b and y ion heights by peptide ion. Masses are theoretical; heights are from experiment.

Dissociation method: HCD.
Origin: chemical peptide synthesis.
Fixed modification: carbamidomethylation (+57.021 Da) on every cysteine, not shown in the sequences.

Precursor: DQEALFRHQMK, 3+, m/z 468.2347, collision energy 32
147.113   0.536 <y1>
244.093   0.358 <b2>
278.153   0.288 <y2>
350.190   0.045 <y5^2+>
373.135   0.043 <b3>
406.212   0.116 <y3>
423.724   0.488 <y6^2+>
480.266   0.488 <y7^2+>
515.784   0.915 <y8^2+>
543.271   0.117 <y4>
580.306   1.000 <y9^2+>
644.335   0.027 <y10^2+>
699.372   0.091 <y5>
846.440   0.159 <y6>
959.524   0.046 <y7>

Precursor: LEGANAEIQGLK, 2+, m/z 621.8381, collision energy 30
147.113   0.121 <y1>
243.134   0.539 <b2>
260.197   0.028 <y2>
300.155   0.300 <b3>
317.218   0.173 <y3>
371.193   0.064 <b4>
436.745   0.042 <y8^2+>
445.277   0.168 <y4>
485.235   0.030 <b5>
556.273   0.058 <b6>
558.361   0.205 <y5>
565.296   0.031 <y11^2+>
685.315   0.024 <b7>
687.404   0.263 <y6>
758.441   0.269 <y7>
872.484   0.393 <y8>
943.521   0.096 <y9>
1000.542   1.000 <y10>
1129.585   0.141 <y11>

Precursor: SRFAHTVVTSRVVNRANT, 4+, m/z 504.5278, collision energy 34
120.066   0.183 <y1>
234.108   0.011 <y2>
300.156   0.303 <b5^2+>
350.680   0.227 <b6^2+>
391.209   0.110 <b3>
400.214   0.049 <b7^2+>
449.748   0.027 <b8^2+>
461.247   0.011 <y4>
462.246   0.278 <b4>
465.267   0.018 <y8^2+>
500.272   1.000 <b9^2+>
508.783   0.061 <y9^2+>
518.622   0.028 <y14^3+>
518.955   0.020 <b14^3+>
559.307   0.289 <y10^2+>
575.290   0.033 <y5>
591.324   0.025 <y16^3+>
599.305   0.203 <b5>
608.841   0.736 <y11^2+>
658.376   0.518 <y12^2+>
671.373   0.018 <b12^2+>
674.358   0.051 <y6>
708.900   0.366 <y13^2+>
773.426   0.037 <y7>
777.929   0.014 <b14^2+>
999.537   0.013 <b9>

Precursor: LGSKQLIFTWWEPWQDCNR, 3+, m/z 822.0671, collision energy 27
171.113   0.018 <b2>
175.119   0.056 <y1>
258.145   0.012 <b3>
289.162   0.021 <y2>
386.240   0.011 <b4>
439.682   0.034 <y6^2+>
449.193   0.068 <y3>
488.209   0.819 <y7^2+>
494.795   0.028 <b9^2+>
514.298   0.045 <b5>
552.730   0.041 <y8^2+>
564.219   0.121 <y4>
587.835   0.036 <b10^2+>
627.382   0.096 <b6>
645.770   0.034 <y9^2+>
680.874   0.056 <b11^2+>
692.278   0.156 <y5>
740.466   0.155 <b7>
745.396   0.064 <b12^2+>
878.357   0.079 <y6>
887.535   0.066 <b8>
975.410   1.000 <y7>
988.583   0.151 <b9>
1104.453   0.219 <y8>
1174.662   0.179 <b10>
1290.532   0.098 <y9>
1360.741   0.057 <b11>
1489.784   0.068 <b12>